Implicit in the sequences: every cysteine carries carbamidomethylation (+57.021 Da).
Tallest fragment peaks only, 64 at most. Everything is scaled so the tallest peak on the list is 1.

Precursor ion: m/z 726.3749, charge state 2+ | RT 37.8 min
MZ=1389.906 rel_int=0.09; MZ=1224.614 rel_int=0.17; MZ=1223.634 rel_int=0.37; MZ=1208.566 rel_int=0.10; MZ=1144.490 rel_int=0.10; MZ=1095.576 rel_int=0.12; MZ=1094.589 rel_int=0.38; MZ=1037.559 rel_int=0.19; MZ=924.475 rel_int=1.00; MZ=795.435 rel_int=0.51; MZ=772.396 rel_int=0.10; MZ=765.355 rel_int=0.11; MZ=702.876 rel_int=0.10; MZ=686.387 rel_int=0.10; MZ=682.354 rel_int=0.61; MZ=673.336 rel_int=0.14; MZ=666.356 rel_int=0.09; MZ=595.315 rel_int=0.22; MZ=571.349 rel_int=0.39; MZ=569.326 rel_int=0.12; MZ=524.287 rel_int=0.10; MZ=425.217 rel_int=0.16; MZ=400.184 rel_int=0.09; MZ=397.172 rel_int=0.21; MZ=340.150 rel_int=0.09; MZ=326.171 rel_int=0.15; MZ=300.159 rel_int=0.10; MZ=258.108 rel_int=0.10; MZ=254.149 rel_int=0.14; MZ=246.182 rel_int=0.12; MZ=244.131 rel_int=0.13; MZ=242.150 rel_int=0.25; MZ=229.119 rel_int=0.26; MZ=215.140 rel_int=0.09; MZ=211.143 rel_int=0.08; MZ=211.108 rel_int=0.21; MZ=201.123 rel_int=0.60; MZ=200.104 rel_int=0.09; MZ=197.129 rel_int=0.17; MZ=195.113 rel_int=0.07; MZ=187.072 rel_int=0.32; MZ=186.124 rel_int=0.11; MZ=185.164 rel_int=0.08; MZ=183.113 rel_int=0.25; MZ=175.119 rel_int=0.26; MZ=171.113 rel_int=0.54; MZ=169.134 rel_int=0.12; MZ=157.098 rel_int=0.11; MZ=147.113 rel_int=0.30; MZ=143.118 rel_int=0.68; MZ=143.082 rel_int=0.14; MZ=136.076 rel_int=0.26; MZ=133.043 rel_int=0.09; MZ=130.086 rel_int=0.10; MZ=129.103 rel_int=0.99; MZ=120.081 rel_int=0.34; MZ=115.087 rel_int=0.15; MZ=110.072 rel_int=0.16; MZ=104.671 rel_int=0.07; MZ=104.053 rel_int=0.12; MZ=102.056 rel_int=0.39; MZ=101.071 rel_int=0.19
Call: EVEGIELSAVYSR [99%]
Modifications: none
Formula: C63H102N16O23
Calculated monoisotopic mass: 1450.7304 Da
Mass error: +3.4 ppm
Intensity explained: 53%
Bonds covered: 10 of 12
Source protein: Oxidoreductase, NAD-binding domain protein (ANACAC_00074, B0M947)
Position in protein: 22-34
Precursor neutral mass: 1450.735 Da
Order not fixed by the main ion series: E1-V2, Y11-S12
Identified fragments: 924.475 y8, 143.118 GI-28 internal, 682.354 y6, 201.123 a2, 171.113 GI internal, 795.435 y7, 102.056 a1, 1094.589 y10, 1223.634 y11, 187.072 EG internal, 229.119 b2, 175.119 y1, 136.076 immonium Y, 595.315 y5, 211.108 b2-18, 397.172 b4-18, 1037.559 y9, 425.217 y3, 524.287 y4, 340.150 b3-18

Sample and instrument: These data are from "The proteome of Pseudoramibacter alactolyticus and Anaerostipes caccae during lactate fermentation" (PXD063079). Organisms in this study: Anaerostipes caccae and Pseudoramibacter alactolyticus. Experimental condition: material: cells; time: mid-exponential phase. Digestion protease: trypsin. Spectra were acquired by HCD fragmentation; the instrument was Q Exactive.